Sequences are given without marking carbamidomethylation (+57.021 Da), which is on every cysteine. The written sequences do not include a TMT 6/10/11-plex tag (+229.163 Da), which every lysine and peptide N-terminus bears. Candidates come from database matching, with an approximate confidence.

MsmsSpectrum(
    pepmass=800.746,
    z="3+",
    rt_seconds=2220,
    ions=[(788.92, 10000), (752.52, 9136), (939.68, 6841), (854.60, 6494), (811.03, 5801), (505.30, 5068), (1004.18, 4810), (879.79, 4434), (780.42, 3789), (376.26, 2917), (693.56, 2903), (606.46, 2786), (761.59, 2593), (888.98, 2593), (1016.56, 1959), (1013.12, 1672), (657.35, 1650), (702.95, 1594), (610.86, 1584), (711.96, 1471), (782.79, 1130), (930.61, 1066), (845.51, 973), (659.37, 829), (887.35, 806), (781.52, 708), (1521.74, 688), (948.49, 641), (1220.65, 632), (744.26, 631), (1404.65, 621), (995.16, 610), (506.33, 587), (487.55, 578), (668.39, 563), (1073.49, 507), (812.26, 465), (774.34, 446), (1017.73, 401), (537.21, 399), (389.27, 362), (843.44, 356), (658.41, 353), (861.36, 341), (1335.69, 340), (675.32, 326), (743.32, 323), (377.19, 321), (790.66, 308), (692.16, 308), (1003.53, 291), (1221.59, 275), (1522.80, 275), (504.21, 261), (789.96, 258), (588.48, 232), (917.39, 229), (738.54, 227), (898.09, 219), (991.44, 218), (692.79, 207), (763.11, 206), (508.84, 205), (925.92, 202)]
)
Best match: SNDIDLEGFDSVVSSTEK
Posterior probability: 99%
Elemental formula: C97[13C]8H168N22[15N]2O39 | Theoretical neutral mass: 2399.2110 Da | Intensity explained: 71% | Bonds covered: 14 of 17 | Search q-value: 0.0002 | From protein: SH3 domain-containing kinase-binding protein 1 (SH3KBP1, Q96B97) | Organism: Homo sapiens
Peak labels: 376.26 is y1 | 505.30 is y2 | 606.46 is y3 | 780.42 is y5 | 692.79 is y11^2 | 659.37 is b4 | 774.34 is b5 | 887.35 is b6 | 1016.56 is b7 | 1073.49 is b8 | 1220.65 is b9 | 610.86 is b9^2 | 1335.69 is b10 | 668.39 is b10^2 | 711.96 is b11^2 | 1521.74 is b12 | 761.59 is b12^2 | 811.03 is b13^2 | 854.60 is b14^2 | 898.09 is b15^2 | 948.49 is b16^2 | 1013.12 is b17^2 | 675.32 is y4-H2O | 1404.65 is b11-H2O | 702.95 is b11-H2O^2 | 752.52 is b12-H2O^2 | 845.51 is b14-H2O^2 | 888.98 is b15-H2O^2 | 939.68 is b16-H2O^2 | 1004.18 is b17-H2O^2 | 377.19 is y1+i | 506.33 is y2+i | 781.52 is y5+i | 1017.73 is b7+i | 1221.59 is b9+i | 1522.80 is b12+i

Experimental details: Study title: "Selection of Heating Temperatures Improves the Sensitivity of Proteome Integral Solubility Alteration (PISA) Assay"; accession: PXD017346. Sampled organism(s): Homo sapiens. enzyme=trypsin. Instrument: Orbitrap Fusion; fragmentation: CID. Fragment m/z values are accurate only to about 0.5.